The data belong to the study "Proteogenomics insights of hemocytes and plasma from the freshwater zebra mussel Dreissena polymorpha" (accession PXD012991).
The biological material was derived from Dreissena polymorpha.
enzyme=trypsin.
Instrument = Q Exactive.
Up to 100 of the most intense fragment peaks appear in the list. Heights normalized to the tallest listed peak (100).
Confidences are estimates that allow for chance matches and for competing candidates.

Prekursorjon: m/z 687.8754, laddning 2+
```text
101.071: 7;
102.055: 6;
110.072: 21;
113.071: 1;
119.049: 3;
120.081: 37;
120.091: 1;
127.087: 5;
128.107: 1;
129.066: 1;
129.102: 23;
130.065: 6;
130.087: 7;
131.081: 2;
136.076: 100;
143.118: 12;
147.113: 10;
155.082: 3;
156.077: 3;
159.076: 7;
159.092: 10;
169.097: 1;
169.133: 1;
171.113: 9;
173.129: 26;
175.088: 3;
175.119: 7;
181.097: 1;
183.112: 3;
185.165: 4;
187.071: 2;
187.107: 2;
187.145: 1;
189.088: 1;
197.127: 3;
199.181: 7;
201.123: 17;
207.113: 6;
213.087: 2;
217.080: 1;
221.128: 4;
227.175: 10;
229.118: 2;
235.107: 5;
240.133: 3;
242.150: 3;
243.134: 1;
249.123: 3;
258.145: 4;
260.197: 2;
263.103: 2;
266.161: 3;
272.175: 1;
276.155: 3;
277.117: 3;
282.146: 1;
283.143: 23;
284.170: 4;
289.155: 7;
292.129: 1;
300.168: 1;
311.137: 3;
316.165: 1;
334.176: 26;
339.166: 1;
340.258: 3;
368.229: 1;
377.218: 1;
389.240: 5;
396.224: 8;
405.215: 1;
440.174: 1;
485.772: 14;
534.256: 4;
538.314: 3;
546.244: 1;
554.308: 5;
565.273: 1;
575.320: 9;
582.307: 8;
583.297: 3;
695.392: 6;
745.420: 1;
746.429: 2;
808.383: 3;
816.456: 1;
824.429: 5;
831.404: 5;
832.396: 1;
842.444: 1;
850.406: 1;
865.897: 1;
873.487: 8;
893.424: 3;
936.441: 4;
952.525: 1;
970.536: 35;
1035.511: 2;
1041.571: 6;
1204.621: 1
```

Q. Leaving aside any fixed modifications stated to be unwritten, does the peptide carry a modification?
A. Modifications to report: none.

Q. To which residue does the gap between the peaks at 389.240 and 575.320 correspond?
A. The interval measures 186.080 and matches tryptophan (W), residue mass 186.079.

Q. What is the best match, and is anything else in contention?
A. GLYAPGQLWLEK
Probability: 0.99
Next best: none

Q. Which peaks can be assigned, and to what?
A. y1 at 147.113 | y2 at 276.155 | y3 at 389.240 | y4 at 575.320 | y6 at 816.456 | y7 at 873.487 | y8 at 970.536 | y8^2 at 485.772 | y9 at 1041.571 | b2 at 171.113 | b3 at 334.176 | b4 at 405.215 | y1-18 at 129.102 | y1-17 at 130.087 | y2-18 at 258.145 | y8-18 at 952.525 | b3-18 at 316.165 | a2 at 143.118 | a4 at 377.218 | int PG-28 at 127.087 | int PG at 155.082 | int AP at 169.097 | int YA-28 at 207.113 | int YA at 235.107 | int QL at 242.150 | int LE at 243.134 | int LW-28 at 272.175 | int PGQ at 283.143 | int LW at 300.168 | int PGQL at 396.224 | int PGQLW at 582.307 | int PGQLWL at 695.392 | imm(Q) at 101.071 | imm(E) at 102.055 | imm(Y) at 136.076 | imm(W) at 159.092

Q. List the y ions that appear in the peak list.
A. y1, y2, y3, y4, y6, y7, y8 and y9.

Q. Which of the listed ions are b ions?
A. b2, b3 and b4.

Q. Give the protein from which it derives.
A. Signal peptidase complex catalytic subunit SEC11 (DPMN_089316, A0A9D4QXB6), residues 126 to 137.